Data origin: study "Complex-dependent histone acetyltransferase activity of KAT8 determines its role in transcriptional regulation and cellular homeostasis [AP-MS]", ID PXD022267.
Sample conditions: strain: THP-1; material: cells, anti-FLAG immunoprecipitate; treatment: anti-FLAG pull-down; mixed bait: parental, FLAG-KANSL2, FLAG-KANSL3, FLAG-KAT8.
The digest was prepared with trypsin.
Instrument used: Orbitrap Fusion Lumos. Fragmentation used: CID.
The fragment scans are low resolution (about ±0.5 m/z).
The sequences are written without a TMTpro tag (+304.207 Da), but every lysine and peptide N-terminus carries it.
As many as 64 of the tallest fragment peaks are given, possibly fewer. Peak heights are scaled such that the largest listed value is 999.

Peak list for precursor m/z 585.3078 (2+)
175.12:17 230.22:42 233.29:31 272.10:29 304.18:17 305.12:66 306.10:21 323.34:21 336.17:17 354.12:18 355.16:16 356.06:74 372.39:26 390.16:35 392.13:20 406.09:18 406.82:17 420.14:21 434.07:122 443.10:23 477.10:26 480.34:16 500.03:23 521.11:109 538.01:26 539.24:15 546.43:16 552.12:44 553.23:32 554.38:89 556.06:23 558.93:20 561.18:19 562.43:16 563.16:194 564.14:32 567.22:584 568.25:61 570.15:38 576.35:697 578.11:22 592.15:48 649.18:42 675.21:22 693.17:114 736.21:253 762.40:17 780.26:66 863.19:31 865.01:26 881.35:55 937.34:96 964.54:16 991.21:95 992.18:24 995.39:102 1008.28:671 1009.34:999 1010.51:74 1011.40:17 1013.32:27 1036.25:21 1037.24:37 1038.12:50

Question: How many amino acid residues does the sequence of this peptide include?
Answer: Number of residues: 8.

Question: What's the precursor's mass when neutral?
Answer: (m/z − 1.00728) × 2 = 1168.601 Da.

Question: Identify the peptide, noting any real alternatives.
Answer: ESATSTNR, near certain, 99%

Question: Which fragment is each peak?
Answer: 576.35 is parent-H2O^2, 736.21 is y(7), 434.07 is b(1), 693.17 is b(4), 521.11 is b(2), 995.39 is b(7), 780.26 is b(5), 881.35 is b(6), 592.15 is b(3), 649.18 is y(6), 390.16 is y(3), 272.10 is y(2)-NH3, 477.10 is y(4), 578.11 is y(5), 675.21 is b(4)-H2O, 406.09 is a(1)